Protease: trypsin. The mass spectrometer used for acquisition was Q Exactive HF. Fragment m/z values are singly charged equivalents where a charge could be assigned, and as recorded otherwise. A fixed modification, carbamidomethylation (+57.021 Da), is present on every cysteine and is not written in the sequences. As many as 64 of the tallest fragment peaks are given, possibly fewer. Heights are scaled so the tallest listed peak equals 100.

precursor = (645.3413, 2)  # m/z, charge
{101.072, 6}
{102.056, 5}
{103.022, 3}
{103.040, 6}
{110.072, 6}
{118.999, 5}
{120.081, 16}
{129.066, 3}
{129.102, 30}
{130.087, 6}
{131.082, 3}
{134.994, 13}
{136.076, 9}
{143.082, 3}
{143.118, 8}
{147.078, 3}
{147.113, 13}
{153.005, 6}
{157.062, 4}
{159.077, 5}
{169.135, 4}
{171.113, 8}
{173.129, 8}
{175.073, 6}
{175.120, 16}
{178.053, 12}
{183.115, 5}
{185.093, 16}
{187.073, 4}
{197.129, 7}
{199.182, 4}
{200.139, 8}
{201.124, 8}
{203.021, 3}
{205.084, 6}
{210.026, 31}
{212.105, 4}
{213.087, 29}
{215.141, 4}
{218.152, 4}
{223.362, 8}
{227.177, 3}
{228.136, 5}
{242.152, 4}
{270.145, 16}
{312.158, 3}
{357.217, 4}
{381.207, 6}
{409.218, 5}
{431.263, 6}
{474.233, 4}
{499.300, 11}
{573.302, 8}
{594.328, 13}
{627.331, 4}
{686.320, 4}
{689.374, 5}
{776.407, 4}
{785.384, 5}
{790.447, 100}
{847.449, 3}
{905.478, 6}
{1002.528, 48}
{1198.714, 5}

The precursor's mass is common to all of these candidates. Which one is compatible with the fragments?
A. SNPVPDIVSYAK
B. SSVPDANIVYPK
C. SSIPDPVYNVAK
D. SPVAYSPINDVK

The answer is C, SSIPDPVYNVAK.

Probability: 99%
Matched peaks: y7 = 790.447, y9 = 1002.528, y1-H2O = 129.102, b3-H2O = 270.145, y5 = 594.328, y1 = 147.113, immonium Y = 136.076, y2-NH3 = 201.124, y2-H2O = 200.139, PVYNV internal = 573.302, y8 = 905.478, y1-NH3 = 130.087, b2 = 175.073, y4 = 431.263, PDPVYN internal = 686.320, y2 = 218.152, b2-H2O = 157.062, a2 = 147.078, DPV internal = 312.158